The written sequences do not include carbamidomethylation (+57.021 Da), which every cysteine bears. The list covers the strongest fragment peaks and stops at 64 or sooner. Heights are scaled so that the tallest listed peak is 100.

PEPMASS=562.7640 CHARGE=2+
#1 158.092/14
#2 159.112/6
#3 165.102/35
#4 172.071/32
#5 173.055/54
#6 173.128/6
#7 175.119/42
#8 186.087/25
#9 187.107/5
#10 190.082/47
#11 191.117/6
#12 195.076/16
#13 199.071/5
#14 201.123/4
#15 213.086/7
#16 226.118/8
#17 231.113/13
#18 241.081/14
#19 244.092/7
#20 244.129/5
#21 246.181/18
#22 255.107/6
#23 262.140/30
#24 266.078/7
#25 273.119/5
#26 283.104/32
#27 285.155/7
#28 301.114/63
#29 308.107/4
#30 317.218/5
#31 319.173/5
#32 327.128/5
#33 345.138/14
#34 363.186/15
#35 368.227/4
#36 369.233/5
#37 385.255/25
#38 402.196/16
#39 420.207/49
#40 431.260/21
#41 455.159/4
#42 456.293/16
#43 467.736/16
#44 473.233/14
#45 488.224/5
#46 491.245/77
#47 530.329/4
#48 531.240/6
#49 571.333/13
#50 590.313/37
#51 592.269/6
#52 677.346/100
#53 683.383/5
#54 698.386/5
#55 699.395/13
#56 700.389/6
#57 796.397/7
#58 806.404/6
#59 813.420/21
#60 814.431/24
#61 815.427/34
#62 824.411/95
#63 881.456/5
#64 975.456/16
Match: DGQFSVAGTDK 0.99
PTMs: none
Molecular formula: C47H73N13O19
Calculated monoisotopic mass: 1123.5146 Da
Bond coverage: 8 of 10
Protein: Carbon monoxide dehydrogenase, large subunit (coxL-1, Q5LT95)
Taxon: Ruegeria pomeroyi
Observed mass: 1123.513 Da
Matched peaks:
262.140 y2
363.186 y3
420.207 y4
491.245 y5
590.313 y6
677.346 y7
824.411 y8
173.055 b2
301.114 b3
244.129 y2-H2O
402.196 y4-H2O
473.233 y5-H2O
806.404 y8-H2O
467.736 y9-H2O^2
283.104 b3-H2O
273.119 a3
158.092 internal GQ-CO
159.112 internal SV-CO
186.087 internal GQ
187.107 internal SV
345.138 internal AGTD

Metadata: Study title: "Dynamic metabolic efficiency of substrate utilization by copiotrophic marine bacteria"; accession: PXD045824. Species listed for the study: Alteromonas macleodii and Ruegeria pomeroyi DSS-3. Recorded for this sample: strain: DSS-3; material: cells; medium: acetate. Protein cleavage by trypsin. The instrument was Orbitrap Fusion.